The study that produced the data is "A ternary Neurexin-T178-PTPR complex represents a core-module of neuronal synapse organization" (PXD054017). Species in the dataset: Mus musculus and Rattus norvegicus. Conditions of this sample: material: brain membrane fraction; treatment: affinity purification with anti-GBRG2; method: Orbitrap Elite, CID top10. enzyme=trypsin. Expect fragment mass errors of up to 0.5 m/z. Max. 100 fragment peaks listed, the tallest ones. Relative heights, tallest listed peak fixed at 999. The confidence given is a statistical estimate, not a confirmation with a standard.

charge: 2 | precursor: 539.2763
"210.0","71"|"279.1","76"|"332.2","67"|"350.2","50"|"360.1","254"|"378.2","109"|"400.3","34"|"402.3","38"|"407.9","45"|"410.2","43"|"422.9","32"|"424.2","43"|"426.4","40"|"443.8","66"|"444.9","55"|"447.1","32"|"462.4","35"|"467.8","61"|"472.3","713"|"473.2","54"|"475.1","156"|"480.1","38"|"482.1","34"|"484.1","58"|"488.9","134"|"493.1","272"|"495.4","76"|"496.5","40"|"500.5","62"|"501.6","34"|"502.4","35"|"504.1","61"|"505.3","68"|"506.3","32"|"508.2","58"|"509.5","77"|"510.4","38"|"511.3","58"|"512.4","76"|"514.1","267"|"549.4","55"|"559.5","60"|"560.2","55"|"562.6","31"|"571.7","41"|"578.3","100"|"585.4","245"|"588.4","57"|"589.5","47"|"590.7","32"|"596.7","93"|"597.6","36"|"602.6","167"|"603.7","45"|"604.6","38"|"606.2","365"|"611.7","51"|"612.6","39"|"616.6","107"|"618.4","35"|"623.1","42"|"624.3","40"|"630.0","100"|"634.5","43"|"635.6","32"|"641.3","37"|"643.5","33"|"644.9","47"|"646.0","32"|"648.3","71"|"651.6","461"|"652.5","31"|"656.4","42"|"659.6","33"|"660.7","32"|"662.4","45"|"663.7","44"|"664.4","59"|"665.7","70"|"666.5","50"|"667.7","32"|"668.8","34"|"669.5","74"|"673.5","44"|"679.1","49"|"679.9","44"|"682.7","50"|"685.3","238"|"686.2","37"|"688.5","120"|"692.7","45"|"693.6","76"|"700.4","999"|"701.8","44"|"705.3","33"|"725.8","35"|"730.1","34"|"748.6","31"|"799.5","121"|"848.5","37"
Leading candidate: [+27.9949]-YSVDIPLDK
Probability correct: 0.70
Also possible: YS[+27.9949]VDIPLDK (confidence 0.15)
These differ only in where the modification sits.
Neutral mass: 1076.538 Da
Assigned peaks, assuming the first:
472.3,y4
585.4,y5
700.4,y6
799.5,y7
279.1,b2
378.2,b3
493.1,b4
606.2,b5
360.1,b3-H2O
475.1,b4-H2O
685.3,b6-H2O
578.3,a5
473.2,y4 iso1
686.2,b6-H2O iso1